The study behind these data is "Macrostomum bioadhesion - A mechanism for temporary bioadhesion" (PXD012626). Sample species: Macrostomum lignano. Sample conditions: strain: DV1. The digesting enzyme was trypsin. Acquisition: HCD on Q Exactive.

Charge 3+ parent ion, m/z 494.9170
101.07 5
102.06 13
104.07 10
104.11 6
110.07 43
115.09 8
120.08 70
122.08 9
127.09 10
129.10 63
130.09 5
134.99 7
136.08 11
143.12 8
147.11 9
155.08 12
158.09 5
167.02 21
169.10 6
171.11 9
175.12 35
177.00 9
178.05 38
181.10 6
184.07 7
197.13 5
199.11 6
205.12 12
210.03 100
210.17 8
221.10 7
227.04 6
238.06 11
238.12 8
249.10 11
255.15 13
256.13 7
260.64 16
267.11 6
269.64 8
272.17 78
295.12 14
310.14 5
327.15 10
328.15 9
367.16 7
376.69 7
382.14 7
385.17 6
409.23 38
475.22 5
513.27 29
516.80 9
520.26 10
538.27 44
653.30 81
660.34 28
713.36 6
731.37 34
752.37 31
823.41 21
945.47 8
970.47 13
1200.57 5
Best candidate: KGPTEFAVDEHPR (prob. 0.99)
Modifications: none
Chemical formula: C65H99N19O21
Calculated mass: 1481.7263 Da
Bond coverage: 9 of 12
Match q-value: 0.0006
Precursor neutral mass: 1481.729 Da
Order not fixed by the main ion series: K1-P3, T4-E5
Annotation: 102.06 imm E, 110.07 imm H, 120.08 imm F, 127.09 int GP-CO, 143.12 int AV-CO, 155.08 int GP, 158.09 y1-NH3, 169.10 b2-NH3, 171.11 int AV, 175.12 y1, 181.10 int PT-H2O, 199.11 int PT, 205.12 y3++, 238.12 int GPT-H2O, 249.10 int EH-H2O, 255.15 y2-NH3, 256.13 int GPT, 260.64 y4-H2O++, 267.11 int EH, 269.64 y4++, 272.17 y2, 310.14 int PTE-H2O, 327.15 y5++, 328.15 int PTE, 376.69 y6++, 382.14 int DEH, 385.17 int GPTE, 409.23 y3, 475.22 int PTEF, 513.27 b5, 520.26 y4-H2O, 538.27 y4, 653.30 y5, 660.34 b6, 713.36 b7-H2O, 731.37 b7, 752.37 y6, 823.41 y7, 945.47 b9, 970.47 y8, 1200.57 y10